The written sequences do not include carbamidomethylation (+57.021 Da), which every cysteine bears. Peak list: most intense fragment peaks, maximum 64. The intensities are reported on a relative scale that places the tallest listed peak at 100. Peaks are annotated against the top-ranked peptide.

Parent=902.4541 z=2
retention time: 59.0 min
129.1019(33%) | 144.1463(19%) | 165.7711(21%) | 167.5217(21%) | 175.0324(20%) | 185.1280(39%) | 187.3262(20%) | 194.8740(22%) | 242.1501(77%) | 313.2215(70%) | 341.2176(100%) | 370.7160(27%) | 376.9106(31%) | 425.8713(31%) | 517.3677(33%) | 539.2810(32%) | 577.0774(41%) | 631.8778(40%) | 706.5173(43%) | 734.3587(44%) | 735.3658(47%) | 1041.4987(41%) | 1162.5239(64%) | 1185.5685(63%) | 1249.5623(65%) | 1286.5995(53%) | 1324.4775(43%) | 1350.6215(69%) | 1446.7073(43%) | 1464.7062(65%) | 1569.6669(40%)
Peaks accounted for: 734.36 -> y7, 1162.52 -> y12, 1249.56 -> y13, 185.13 -> b2, 242.15 -> b3, 341.22 -> b4, 1041.50 -> y11-CH4SO, 1286.60 -> y14-CH4SO, 313.22 -> a4
Proposed sequence: AIGVLTSGGDAQGM[Oxidation]NAAVR
Assignment confidence: probable
PTMs: oxidation on M14 | Chemical formula: C73H126N24O27S | Intensity explained: 41% | Bond coverage: 6 of 18 | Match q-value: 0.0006 | Neutral mass: 1802.894 Da | Order not fixed by the main ion series: A1-I2, L5-T6, G8-Q12, G13-R19

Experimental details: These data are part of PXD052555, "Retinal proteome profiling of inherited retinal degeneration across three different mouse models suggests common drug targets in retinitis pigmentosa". The sample under study is from Mus musculus. Protein digestion was performed with trypsin. Run on Q Exactive, fragmented with HCD.